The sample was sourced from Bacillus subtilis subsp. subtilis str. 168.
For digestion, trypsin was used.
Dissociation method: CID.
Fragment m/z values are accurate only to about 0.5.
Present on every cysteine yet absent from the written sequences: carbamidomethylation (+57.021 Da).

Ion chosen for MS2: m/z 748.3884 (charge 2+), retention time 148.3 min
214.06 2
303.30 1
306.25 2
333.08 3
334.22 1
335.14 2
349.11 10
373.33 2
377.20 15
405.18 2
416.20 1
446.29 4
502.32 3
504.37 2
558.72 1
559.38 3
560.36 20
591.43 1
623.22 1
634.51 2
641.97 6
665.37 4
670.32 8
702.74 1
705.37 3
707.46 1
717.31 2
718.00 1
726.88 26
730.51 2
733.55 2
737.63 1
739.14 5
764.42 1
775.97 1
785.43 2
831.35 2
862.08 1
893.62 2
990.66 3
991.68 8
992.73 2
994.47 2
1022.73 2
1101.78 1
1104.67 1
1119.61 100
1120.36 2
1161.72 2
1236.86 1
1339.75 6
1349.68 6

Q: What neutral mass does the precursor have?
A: A neutral mass of 1494.762 Da follows from (m/z − 1.00728) × 2.

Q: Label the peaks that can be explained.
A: y3 +LLK 373.33, y4 +E 502.32, y5 +Y 665.37, y9 1119.61, y9(2+) 560.36, y10(2+) +Y 641.97, y11 +G 1339.75, y11(2+) 670.32, b3 +(+43.01)-LGY 377.20, b8 994.47, b11 +ELL 1349.68, a3 349.11, a4 446.29

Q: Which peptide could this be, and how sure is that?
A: (+43.01)-LGYPEEVYELLK
Estimated confidence: 85%
Close rivals: something unlisted (confidence 15%)

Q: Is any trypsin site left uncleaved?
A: None.

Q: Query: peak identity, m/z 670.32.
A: The ion y11(2+) gives the peak at m/z 670.32; it corresponds to the last 11 residues (GYPEEVYELLK), charge 2+.

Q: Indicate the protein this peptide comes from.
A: Cryptic catabolic NAD-specific glutamate dehydrogenase GudB (gudB, P50735), residues 32 to 43.

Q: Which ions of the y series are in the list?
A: y3, y4, y5, y9, y10 and y11.